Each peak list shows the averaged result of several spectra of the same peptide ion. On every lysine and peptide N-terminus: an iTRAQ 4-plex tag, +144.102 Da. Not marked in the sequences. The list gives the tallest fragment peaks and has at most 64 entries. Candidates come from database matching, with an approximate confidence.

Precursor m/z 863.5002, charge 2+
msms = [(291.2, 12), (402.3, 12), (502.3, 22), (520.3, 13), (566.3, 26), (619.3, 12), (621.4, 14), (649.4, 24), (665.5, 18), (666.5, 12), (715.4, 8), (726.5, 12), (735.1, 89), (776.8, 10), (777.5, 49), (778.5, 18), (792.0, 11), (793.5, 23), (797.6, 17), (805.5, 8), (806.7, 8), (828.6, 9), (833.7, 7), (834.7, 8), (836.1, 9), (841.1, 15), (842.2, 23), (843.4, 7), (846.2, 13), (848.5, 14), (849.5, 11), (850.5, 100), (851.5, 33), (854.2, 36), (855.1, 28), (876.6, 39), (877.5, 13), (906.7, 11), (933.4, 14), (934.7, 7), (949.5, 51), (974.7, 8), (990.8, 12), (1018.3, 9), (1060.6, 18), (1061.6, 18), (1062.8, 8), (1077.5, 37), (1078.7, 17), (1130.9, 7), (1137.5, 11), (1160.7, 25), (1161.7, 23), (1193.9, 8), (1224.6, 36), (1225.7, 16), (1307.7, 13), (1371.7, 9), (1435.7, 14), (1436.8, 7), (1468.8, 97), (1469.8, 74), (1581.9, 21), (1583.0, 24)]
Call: LPFFQVGQVFQK (confidence 0.99)
Modifications: only the fixed ones
Cleavages seen: 11 of 11
Protein: Probable plastid-lipid-associated protein 10, chloroplastic (PAP10, Q8W4F1)
Location: 133-144
Residues whose order the peaks leave open: none
Assignments:
ion	m/z
y1	291.2
y3	566.3
y4	665.5
y5	793.5
y6	850.5
y7	949.5
y8	1077.5
y9	1224.6
y10	1371.7
y11	1468.8
y11++	735.1
b3	502.3
b4	649.4
b5	777.5
b6	876.6
b7	933.4
b8	1061.6
b9	1160.7
b10	1307.7
b11	1435.7
y2-NH3	402.3
y8-NH3	1060.6
a4	621.4
a6	848.5
prec-H2O++	854.2
b5 13C	778.5
y6 13C	851.5
b6 13C	877.5
b8 13C	1062.8
y8 13C	1078.7
b9 13C	1161.7
y9 13C	1225.7
b11 13C	1436.8
y11 13C	1469.8

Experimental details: This one is from Arabidopsis thaliana. Dissociation method: CID. Fragment tolerance: 0.5 m/z.